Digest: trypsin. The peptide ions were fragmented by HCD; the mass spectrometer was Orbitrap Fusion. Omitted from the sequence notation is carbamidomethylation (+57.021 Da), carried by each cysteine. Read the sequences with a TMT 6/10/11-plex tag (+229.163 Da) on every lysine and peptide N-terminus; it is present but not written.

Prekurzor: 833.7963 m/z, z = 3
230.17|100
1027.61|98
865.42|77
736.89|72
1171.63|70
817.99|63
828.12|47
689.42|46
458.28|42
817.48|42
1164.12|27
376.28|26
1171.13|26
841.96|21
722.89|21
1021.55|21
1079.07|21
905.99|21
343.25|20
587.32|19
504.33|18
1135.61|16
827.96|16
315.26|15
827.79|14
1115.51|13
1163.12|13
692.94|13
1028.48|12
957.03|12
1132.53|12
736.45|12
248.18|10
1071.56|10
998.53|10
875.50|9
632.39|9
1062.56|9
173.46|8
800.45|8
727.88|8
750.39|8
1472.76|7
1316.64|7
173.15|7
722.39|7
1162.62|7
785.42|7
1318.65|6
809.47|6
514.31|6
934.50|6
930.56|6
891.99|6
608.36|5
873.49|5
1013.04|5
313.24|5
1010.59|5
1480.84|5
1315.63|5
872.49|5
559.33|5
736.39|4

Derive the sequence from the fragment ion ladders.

The 3+ precursor ion, m/z 833.7963, has neutral mass 2498.367 Da.

We read the y series from the C-terminus, starting from water plus a proton (19.018):
y1 376.28: +357.26 = K(+229.16)
y2 504.33: +128.05 = Q
y3 632.39: +128.06 = Q
y4 689.42: +57.03 = G
y5 817.48: +128.06 = Q
y6 930.56: +113.08 = L/I
y7 1027.61: +97.05 = P
Final y -> MH+: 1471.76 = an unresolved gap

For the b series, read from the N-terminus and start from a proton (1.007):
b1 343.25: +342.24 = L/I with the terminal +229.16
b2 458.28: +115.03 = D
b3 587.32: +129.04 = E
b4 750.39: +163.07 = Y
b5 865.42: +115.03 = D
b6 1028.48: +163.06 = Y
b7 1115.51: +87.03 = S
b8 1472.76: +357.25 = K(+229.16)

Record: peptide IDEYDYSKPIQGQQK, matched; mass 2498.363 Da, calculated. The steps do not tell L from I, so the letters chosen there are not shown by the ladders.

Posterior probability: 99%
Ions assigned: {"376.28": "y1", "504.33": "y2", "632.39": "y3", "689.42": "y4", "817.48": "y5", "930.56": "y6", "1027.61": "y7", "514.31": "y7++", "692.94": "y8++", "736.45": "y9++", "817.99": "y10++", "875.50": "y11++", "957.03": "y12++", "1021.55": "y13++", "1079.07": "y14++", "343.25": "b1", "458.28": "b2", "587.32": "b3", "750.39": "b4", "865.42": "b5", "1028.48": "b6", "1115.51": "b7", "1472.76": "b8", "736.89": "b8++", "785.42": "b9++", "841.96": "b10++", "905.99": "b11++", "934.50": "b12++", "998.53": "b13++", "1062.56": "b14++", "800.45": "y5-NH3", "1010.59": "y7-NH3", "809.47": "y10-NH3++", "1013.04": "y13-NH3++", "727.88": "b8-H2O++", "315.26": "a1", "559.33": "a3", "722.39": "a4", "827.79": "p-H2O+++", "828.12": "p-NH3+++", "608.36": "int YSK", "230.17": "cleaved tag"}